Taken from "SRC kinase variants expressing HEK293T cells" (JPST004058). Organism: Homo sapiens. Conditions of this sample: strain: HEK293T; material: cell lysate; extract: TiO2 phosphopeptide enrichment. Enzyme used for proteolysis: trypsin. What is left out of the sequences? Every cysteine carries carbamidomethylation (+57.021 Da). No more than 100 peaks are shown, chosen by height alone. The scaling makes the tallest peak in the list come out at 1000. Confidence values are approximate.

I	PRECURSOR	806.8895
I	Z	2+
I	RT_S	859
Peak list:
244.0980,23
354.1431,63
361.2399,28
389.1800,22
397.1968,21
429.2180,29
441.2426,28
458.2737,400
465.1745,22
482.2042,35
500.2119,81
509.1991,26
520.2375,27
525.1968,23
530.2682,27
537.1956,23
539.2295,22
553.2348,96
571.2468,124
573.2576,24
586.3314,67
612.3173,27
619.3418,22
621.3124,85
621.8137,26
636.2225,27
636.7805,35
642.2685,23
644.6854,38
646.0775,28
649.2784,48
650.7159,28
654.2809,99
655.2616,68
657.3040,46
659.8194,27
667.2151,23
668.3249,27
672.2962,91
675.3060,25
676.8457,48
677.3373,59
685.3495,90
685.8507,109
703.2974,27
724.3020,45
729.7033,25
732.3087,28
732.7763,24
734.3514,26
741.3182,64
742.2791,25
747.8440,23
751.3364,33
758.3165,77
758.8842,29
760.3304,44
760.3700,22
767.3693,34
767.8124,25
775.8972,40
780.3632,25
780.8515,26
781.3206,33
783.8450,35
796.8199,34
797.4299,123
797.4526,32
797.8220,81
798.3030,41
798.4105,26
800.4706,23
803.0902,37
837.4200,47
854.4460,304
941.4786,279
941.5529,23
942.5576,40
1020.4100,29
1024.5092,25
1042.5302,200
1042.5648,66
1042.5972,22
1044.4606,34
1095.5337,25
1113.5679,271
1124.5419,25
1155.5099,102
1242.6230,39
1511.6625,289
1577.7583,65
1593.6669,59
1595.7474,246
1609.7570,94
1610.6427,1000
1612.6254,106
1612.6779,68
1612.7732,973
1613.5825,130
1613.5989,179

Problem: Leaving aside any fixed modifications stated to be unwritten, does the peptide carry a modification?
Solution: No.

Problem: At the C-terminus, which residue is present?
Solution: Arginine, R.

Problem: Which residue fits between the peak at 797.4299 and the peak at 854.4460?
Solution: Subtraction gives 57.0161, which matches the residue mass of glycine (G) (57.0215).

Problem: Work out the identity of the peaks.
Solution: 458.2737 -> y(4), 586.3314 -> y(5), 797.4299 -> y(7), 854.4460 -> y(8), 941.4786 -> y(9), 1042.5302 -> y(10), 1113.5679 -> y(11), 621.3124 -> y(12)++, 685.3495 -> y(13)++, 500.2119 -> b(4), 571.2468 -> b(5), 672.2962 -> b(6), 1155.5099 -> b(11), 441.2426 -> y(4)-NH3, 837.4200 -> y(8)-NH3, 1024.5092 -> y(10)-H2O, 612.3173 -> y(12)-H2O++, 354.1431 -> b(3)-H2O, 482.2042 -> b(4)-H2O, 553.2348 -> b(5)-H2O, 654.2809 -> b(6)-H2O, 655.2616 -> b(6)-NH3, 741.3182 -> b(7)-H2O, 1612.7732 -> prec, 621.8137 -> y(12)++ isotope, 685.8507 -> y(13)++ isotope

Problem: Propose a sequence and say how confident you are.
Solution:
- ENQQATSGPNQPSVR [very high]